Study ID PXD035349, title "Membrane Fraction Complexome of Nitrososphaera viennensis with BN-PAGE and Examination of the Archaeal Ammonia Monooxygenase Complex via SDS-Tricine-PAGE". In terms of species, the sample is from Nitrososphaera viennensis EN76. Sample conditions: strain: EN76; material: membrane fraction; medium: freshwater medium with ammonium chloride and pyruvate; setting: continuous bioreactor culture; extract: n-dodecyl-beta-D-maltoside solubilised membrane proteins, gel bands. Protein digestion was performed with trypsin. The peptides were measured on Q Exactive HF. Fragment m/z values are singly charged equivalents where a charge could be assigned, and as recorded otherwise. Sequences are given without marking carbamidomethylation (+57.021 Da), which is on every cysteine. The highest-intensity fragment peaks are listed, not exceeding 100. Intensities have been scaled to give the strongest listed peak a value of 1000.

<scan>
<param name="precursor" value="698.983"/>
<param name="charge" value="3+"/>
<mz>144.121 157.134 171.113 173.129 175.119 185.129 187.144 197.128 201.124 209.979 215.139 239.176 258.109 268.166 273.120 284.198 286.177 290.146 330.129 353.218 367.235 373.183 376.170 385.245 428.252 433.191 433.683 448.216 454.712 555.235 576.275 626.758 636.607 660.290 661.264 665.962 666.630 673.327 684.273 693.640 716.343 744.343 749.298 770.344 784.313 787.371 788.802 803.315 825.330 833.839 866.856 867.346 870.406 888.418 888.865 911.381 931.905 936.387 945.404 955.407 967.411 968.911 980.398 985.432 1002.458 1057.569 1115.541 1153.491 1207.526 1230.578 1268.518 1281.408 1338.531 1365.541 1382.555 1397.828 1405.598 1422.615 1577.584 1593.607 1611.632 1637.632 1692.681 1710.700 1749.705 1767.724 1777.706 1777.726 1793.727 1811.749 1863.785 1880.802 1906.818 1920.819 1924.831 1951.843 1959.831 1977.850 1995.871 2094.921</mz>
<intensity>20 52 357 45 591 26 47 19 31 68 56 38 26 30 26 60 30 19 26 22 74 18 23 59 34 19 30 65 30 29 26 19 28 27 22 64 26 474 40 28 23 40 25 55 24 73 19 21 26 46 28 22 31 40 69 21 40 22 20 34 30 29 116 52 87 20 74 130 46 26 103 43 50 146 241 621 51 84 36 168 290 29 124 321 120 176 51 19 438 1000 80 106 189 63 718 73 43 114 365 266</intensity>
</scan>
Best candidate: VAITVNDNDLNTNPQGTDR plus a calcium ion in place of two protons (+37.947 Da), site not determined
Certainty: 90%
Measured neutral mass: 2093.927 Da
Matched peaks: y1 at 175.119; y2 at 290.146; y4 at 448.216; y5 at 576.275; y6 at 673.327; y7 at 787.371; y8 at 888.418; y9 at 1002.458; y10 at 1115.541; y11 at 1230.578; y13++ at 749.298; y14 at 1611.632; y15 at 1710.700; y16 at 1811.749; y17 at 1924.831; y18 at 1995.871; y18+++ at 665.962; b2 at 171.113; b3 at 284.198; b4 at 385.245; b9 at 980.398; b11 at 1207.526; b13 at 1422.615; b18 at 1920.819; y2-NH3 at 273.120; y3-H2O at 373.183; y7-NH3 at 770.344; y8-H2O at 870.406; y9-NH3 at 985.432; y14-H2O at 1593.607; y15-H2O at 1692.681; y16-H2O at 1793.727; y17-H2O at 1906.818; y18-H2O at 1977.850; b4-H2O at 367.235; b13-NH3 at 1405.598; internal-AI-CO at 157.134; internal-TV-CO at 173.129; internal-AI at 185.129; internal-IT-CO at 187.144; internal-IT-H2O at 197.128; internal-TV at 201.124; internal-IT at 215.139; internal-AIT-H2O at 268.166; internal-AIT at 286.177; internal-ITVN at 428.252